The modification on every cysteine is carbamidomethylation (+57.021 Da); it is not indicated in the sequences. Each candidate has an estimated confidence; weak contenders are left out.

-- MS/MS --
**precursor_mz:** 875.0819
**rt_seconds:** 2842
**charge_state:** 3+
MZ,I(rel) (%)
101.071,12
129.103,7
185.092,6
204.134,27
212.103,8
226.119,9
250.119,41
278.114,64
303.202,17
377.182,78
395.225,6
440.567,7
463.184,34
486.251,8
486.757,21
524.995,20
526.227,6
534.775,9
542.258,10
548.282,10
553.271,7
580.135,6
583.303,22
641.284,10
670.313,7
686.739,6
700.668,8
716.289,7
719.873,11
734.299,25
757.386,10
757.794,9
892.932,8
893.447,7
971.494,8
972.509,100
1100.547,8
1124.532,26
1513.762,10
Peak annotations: 101.071 = Imm-Q, 129.103 = y1-H2O, 185.092 = internal PS, 204.134 = y2, 212.103 = internal PN, 226.119 = internal PQ, 250.119 = a2, 278.114 = b2, 303.202 = y3, 377.182 = b3, 463.184 = internal PSYD, 486.757 = y10(2+), 542.258 = internal PQTSQ, 757.386 = y15(2+), 972.509 = y10, 1513.762 = y15
Suggested sequence: NYVPSYDPSSPQTSQPNSSGQVVGK, 90%
Modified residues: none; Chemical formula: C112H171N31O42; Calculated monoisotopic mass: 2622.2198 Da; Share of listed intensity explained: 65%; Cleavages seen: 6 of 24; Species: Mus musculus; Observed mass: 2622.224 Da; Order not fixed by the main ion series: N1-Y2, P4-S10, P11-Q15, P16-V22, G24-K25

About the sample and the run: This sample is of Mus musculus origin. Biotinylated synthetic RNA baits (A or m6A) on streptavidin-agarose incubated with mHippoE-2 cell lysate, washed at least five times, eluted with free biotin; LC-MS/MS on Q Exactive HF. Sample conditions: strain: mHippoE-2; material: hippocampal cell line lysate; extract: RNA pulldown, streptavidin-agarose, biotin elution. The protein sample was treated with trypsin for digestion. Source instrument: Q Exactive HF.